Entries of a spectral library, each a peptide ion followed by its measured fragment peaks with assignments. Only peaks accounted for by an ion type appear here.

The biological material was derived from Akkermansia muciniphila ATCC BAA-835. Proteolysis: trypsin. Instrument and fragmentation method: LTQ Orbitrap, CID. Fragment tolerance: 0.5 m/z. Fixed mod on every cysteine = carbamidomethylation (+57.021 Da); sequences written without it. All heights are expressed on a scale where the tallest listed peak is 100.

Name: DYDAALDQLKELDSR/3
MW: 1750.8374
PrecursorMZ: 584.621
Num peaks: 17
251.03 13 a2
262.11 4 y2
278.87 8 b2
394.03 8 b3
437.56 2 b8-H2O++
464.98 7 b4
536.04 6 b5
552.35 9 y9++
567.08 5 b10++
608.76 24 y10++
619.23 3 y5
644.48 28 y11++
679.79 30 y12++
737.38 100 y13++
745.87 5 b13++
874.29 10 b8-H2O
1005.33 3 b9
ID confidence: secure

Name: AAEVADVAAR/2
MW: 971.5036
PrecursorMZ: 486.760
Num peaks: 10
175.30 29 y1
246.15 31 y2
316.99 52 y3
370.93 100 b4
415.95 75 y8++ or y4
531.27 31 y5
602.34 95 y6
701.50 49 y7
727.21 35 b8
798.28 22 b9
ID confidence: secure

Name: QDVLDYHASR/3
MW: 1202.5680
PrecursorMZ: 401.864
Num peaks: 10
175.23 7 y1
262.03 4 y2
317.25 100 y5++
333.14 6 y3
374.71 50 y6++
395.93 19 parent-H2O+++
431.17 21 y7++
480.82 9 y8++
538.29 4 y9++
553.25 46 b5-H2O
ID confidence: secure

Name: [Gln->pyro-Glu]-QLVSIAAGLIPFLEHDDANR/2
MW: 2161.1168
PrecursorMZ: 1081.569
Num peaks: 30
505.95 12 b5-H2O
577.07 3 b6-H2O
595.04 15 b6
596.19 4 b6 13C
666.23 12 b7
723.05 41 b8
724.14 12 b8 13C
727.39 7 y6
748.93 4 y13++
784.57 3 y14++
836.19 28 b9
837.11 8 b9 13C
856.39 7 y7
920.08 4 y17++
949.16 10 b10
969.40 4 y8
1195.61 3 y10-H2O
1196.45 3 y10-NH3
1213.49 100 y10
1214.59 58 y10 13C
1326.57 19 y11
1327.49 9 y11 13C
1439.46 5 y12
1440.52 3 y12 13C
1496.64 13 y13
1497.61 8 y13 13C
1567.65 7 y14
1568.59 7 y14 13C
1638.72 6 y15
1639.79 5 y15 13C
ID confidence: secure